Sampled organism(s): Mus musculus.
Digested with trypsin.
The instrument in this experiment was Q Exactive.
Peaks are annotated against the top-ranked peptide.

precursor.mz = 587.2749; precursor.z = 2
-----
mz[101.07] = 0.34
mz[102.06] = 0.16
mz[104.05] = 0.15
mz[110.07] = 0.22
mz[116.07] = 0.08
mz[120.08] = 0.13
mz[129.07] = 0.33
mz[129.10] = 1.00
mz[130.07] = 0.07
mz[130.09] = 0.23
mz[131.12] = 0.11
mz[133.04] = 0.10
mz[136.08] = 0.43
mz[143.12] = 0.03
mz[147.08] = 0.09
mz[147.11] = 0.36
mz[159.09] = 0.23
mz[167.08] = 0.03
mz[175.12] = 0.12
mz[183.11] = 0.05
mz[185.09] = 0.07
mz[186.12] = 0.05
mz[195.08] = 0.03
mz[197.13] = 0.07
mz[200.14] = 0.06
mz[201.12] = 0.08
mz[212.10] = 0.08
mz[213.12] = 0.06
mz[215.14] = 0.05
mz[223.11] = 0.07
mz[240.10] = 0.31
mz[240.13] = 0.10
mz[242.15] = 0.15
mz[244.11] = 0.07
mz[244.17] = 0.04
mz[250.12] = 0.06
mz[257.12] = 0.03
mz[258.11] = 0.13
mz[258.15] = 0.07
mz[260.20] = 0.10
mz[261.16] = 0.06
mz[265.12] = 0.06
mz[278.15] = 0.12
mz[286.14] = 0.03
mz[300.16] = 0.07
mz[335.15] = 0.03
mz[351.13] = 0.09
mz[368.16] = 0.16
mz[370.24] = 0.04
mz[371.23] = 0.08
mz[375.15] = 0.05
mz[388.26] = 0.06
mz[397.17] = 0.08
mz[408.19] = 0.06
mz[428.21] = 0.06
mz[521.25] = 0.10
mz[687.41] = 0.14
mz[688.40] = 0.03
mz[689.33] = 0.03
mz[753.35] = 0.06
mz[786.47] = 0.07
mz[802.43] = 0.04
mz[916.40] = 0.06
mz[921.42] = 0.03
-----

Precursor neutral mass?
Using (m/z − 1.00728) × 2, the mass is 1172.535 Da.

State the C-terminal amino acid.
Lysine (K)

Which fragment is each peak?
| m/z | ion |
|---|---|
| 147.11 | y1 +K |
| 278.15 | y2 +M |
| 521.25 | y4 +GW |
| 753.35 | y6 +TM |
| 916.40 | y7 +Y |
| 258.15 | b2 +KE |
| 129.10 | y1-H2O |
| 130.09 | y1-NH3 |
| 240.13 | b2-H2O |
| 375.15 | internal MGW |
| 102.06 | immonium E |
| 104.05 | immonium M |
| 136.08 | immonium Y |
| 159.09 | immonium W |

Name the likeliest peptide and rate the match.
- KEYTMGWMK (99%)